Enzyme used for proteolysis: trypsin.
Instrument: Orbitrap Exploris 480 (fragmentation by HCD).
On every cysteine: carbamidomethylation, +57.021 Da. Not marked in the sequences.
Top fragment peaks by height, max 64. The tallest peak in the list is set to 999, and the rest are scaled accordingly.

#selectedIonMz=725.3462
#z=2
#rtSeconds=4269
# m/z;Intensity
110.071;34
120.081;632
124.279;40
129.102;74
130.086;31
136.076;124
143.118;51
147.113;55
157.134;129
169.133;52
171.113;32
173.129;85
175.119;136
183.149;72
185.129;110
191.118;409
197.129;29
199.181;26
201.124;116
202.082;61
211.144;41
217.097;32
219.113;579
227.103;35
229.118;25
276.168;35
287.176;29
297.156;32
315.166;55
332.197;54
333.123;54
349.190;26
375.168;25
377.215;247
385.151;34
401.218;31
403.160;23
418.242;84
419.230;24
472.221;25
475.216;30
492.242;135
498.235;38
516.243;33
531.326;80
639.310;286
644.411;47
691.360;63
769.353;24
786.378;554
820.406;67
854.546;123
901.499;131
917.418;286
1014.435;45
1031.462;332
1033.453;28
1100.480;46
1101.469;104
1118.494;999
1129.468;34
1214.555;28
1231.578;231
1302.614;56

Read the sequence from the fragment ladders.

The precursor appears at m/z 725.3462 with charge 2+; its neutral mass is 1448.678 Da.

From the C-terminus, the y series, with water plus one proton (19.018) as its origin:
y1 175.119: +156.101 = R
y2 276.168: +101.049 = T
y3 377.215: +101.047 = T
y4 492.242: +115.027 = D
y5 639.310: +147.068 = F
y6 786.378: +147.068 = F
y7 917.418: +131.040 = M
y8 1031.462: +114.044 = N
y9 1118.494: +87.032 = S
y10 1231.578: +113.084 = L/I
y11 1302.614: +71.036 = A
Remaining mass between the last y ion and MH+: 147.07 = F

The b-ion series, read from the N-terminus, with a start of 1.007 (one proton):
b2 219.113: +218.106 = perhaps A + F (order unknown)
b3 332.197: +113.084 = L/I
b4 419.230: +87.033 = S

The match is the peptide FAISNMFFDTTR. Its calculated mass is 1448.676 Da. The steps do not tell L from I, so the letters chosen there are not shown by the ladders.

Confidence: confident, 99%
Peaks accounted for:
* 175.119 = y1
* 276.168 = y2
* 377.215 = y3
* 492.242 = y4
* 639.310 = y5
* 786.378 = y6
* 917.418 = y7
* 1031.462 = y8
* 1118.494 = y9
* 1231.578 = y10
* 1302.614 = y11
* 219.113 = b2
* 332.197 = b3
* 419.230 = b4
* 475.216 = y4-NH3
* 769.353 = y6-NH3
* 1014.435 = y8-NH3
* 1100.480 = y9-H2O
* 1101.469 = y9-NH3
* 1214.555 = y10-NH3
* 401.218 = b4-H2O
* 191.118 = a2
* 157.134 = internal AI-CO
* 173.129 = internal IS-CO
* 185.129 = internal AI
* 201.124 = internal IS
* 202.082 = internal SN
* 297.156 = internal ISN-H2O
* 315.166 = internal ISN
* 333.123 = internal SNM
* 120.081 = imm(F)